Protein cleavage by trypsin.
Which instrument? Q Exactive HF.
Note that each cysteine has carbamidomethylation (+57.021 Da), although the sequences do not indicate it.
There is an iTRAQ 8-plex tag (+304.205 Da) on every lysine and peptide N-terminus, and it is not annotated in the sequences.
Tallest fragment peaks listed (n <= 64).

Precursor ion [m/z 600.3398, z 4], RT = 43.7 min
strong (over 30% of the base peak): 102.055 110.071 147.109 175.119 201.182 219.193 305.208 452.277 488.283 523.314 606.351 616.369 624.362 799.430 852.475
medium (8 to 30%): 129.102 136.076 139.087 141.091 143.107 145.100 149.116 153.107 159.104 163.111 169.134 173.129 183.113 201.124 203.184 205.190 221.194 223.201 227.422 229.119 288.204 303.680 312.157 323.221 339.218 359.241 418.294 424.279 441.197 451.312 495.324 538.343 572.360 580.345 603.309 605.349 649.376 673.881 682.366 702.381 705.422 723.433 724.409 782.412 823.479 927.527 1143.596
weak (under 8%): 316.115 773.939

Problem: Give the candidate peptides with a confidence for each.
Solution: FATVEVTDKPVDEALR [0.99]

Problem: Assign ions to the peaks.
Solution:
- 799.430: y7
- 452.277: b1
- 606.351: b3-H2O
- 102.055: imm E
- 488.283: y4
- 624.362: b3
- 175.119: y1
- 523.314: b2
- 616.369: y8(2+)
- 852.475: b5
- 201.124: internal TV
- 603.309: y5
- 724.409: y10(2+)
- 702.381: y6
- 723.433: b4
- 229.119: internal VE
- 312.157: internal PVD
- 173.129: internal TV-CO
- 359.241: y3
- 673.881: y9(2+)
- 705.422: b4-H2O
- 424.279: a1
- 288.204: y2
- 183.113: internal TV-H2O
- 495.324: a2
- 782.412: y7-NH3
- 441.197: internal PVDE
- 773.939: y11(2+)
- 316.115: internal DEA

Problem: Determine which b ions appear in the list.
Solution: b1, b2, b3, b4 and b5.

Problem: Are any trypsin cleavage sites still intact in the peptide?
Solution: There are none.

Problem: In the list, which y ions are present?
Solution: y1, y2, y3, y4, y5, y6, y7, y8, y9, y10 and y11.